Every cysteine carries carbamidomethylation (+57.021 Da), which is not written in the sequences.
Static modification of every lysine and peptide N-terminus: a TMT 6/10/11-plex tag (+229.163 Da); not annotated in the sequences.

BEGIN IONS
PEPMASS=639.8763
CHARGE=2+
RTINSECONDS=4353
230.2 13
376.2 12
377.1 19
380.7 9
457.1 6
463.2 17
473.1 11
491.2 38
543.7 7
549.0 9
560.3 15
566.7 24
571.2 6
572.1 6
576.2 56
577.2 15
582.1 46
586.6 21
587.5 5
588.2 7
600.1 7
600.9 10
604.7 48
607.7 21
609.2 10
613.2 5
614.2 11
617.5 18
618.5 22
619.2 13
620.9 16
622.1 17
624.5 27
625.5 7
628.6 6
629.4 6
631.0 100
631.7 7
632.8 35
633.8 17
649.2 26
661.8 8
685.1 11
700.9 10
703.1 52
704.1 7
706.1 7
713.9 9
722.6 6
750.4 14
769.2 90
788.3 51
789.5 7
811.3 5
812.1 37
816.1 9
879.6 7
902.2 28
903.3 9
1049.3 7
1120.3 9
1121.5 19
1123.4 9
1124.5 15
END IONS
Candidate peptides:
1. FNPDLSK, 95%
Elemental formula: C53[13C]8H97N11[15N]2O16
Theoretical neutral mass: 1277.7385 Da
Share of listed intensity explained: 38%
Bond coverage: 6 of 6
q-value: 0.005
Measured neutral mass: 1277.738 Da
Fragment assignments: 376.2: y(1)+, 576.2: y(3)+, 788.3: y(5)+, 902.2: y(6)+, 377.1: b(1)+, 491.2: b(2)+, 588.2: b(3)+, 703.1: b(4)+, 816.1: b(5)+, 473.1: b(2)-H2O+, 571.2: b(3)-NH3+, 685.1: b(4)-H2O+, 560.3: a(3)+, 463.2: y(2)+ or a(2)+, 631.0: p-H2O++, 577.2: y(3)+ isotope, 704.1: b(4)+ isotope

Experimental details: The sample was prepared from Mus musculus. Protein digestion was performed with trypsin. MS2 fragmentation method: CID. Fragments were measured at unit resolution, so match them within 0.5 m/z.